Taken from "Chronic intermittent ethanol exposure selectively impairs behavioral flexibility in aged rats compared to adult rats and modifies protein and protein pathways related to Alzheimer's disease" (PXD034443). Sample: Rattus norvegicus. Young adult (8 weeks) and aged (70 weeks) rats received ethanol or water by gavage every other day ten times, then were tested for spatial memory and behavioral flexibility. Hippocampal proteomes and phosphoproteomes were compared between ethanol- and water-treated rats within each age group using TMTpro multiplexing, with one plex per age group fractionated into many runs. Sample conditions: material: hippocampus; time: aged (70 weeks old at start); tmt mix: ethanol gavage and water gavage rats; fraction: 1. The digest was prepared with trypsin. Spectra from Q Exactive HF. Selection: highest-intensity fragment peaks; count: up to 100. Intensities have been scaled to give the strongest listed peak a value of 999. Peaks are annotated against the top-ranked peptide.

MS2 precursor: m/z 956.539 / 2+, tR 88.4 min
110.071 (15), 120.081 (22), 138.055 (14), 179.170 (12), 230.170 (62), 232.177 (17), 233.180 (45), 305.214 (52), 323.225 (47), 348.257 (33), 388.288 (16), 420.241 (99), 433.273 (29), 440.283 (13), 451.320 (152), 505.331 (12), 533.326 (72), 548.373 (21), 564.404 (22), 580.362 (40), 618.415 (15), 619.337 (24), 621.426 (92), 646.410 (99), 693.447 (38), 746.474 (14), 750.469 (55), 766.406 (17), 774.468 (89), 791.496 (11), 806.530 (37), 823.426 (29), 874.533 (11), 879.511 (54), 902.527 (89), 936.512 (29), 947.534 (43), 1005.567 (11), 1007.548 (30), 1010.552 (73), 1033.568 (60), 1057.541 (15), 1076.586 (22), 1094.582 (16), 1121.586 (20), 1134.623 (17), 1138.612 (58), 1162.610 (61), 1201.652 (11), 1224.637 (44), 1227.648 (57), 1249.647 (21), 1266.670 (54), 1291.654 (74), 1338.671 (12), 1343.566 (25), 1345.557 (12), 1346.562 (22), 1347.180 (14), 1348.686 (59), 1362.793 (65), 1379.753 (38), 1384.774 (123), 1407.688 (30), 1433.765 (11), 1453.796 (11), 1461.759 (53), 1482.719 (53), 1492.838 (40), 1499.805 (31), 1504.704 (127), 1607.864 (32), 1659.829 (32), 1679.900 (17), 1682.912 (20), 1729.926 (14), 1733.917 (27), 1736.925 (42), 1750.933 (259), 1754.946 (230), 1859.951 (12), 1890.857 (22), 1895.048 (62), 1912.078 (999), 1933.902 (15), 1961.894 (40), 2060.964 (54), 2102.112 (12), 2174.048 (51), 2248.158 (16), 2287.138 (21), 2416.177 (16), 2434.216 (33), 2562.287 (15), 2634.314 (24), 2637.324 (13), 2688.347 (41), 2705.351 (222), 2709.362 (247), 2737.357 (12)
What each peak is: 451.320: y1; 564.404: y2; 621.426: y3; 750.469: y4; 879.511: y5; 1010.552: y6; 1138.612: y7; 1266.670: y8; 1379.753: y9; 1492.838: y10; 420.241: b1; 533.326: b2; 646.410: b3; 774.468: b4; 902.527: b5; 1033.568: b6; 1162.610: b7; 1291.654: b8; 1348.686: b9; 1461.759: b10; 1121.586: y7-NH3; 1249.647: y8-NH3; 505.331: a2; 618.415: a3; 746.474: a4; 874.533: a5; 1005.567: a6; 1134.623: a7; 1433.765: a10; 947.534: precursor-H2O++; 1912.078: precursor; 305.214: intact tag
Leading candidate: [+304.2071]-DLLQQMEEGLK[+304.2071] [very high, 99%]
PTMs: a TMTpro tag on the N-terminus and a TMTpro tag on K11
Elemental formula: C71[13C]14H144N16[15N]4O26S
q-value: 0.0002
Observed mass: 1911.063 Da
Stretches of unproven order: none